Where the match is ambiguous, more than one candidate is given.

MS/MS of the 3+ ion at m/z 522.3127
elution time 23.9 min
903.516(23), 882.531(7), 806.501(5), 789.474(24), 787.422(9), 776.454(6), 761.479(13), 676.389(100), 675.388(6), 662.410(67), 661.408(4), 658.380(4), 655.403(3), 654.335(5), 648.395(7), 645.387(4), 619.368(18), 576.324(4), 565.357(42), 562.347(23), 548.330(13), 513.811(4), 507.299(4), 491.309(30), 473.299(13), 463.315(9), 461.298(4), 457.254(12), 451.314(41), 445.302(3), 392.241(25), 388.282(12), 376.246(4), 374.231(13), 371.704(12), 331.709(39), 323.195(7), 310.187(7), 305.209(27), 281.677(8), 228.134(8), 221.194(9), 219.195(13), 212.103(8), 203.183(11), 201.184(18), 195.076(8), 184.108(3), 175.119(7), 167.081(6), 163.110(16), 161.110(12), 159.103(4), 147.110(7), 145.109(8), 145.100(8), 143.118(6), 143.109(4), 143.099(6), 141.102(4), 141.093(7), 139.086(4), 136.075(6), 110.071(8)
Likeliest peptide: (itraq8)-SVAGGLNPNK(itraq8)
Assignment confidence: firm
Lower-ranked matches: none close
Modifications: an iTRAQ 8-plex tag on the N-terminus and an iTRAQ 8-plex tag on K10 | Formula: C54[13C]14H117N19[15N]2O20 | Calculated mass: 1563.9194 Da | Error: -2.0 ppm | Bond coverage: 9 of 9 | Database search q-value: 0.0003 | Neutral mass: 1563.916 Da | Stretches of unproven order: none
Labelled peaks: b5 = 676.389, y3 = 662.410, y2 = 565.357, y1 = 451.314, y3++ = 331.709, b2 = 491.309, intact tag = 305.209, b1 = 392.241, b6 = 789.474, b3 = 562.347, b7 = 903.516, b4 = 619.368, b2-H2O = 473.299, y2-NH3 = 548.330, a6 = 761.479, a2 = 463.315, internal-NP = 212.103, internal-LN = 228.134, a5 = 648.395, y3-NH3++ = 323.195, y4 = 776.454, y3-NH3 = 645.387, b5-H2O = 658.380, internal-NP-CO = 184.108

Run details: Biological source: Triticum aestivum. Experimental condition: strain: near-isogenic line pair qDSI.4B.1-8; material: flag leaf; time: 7 days after anthesis; fraction: 8. Proteolysis: trypsin. Mass spectrometer: Q Exactive HF.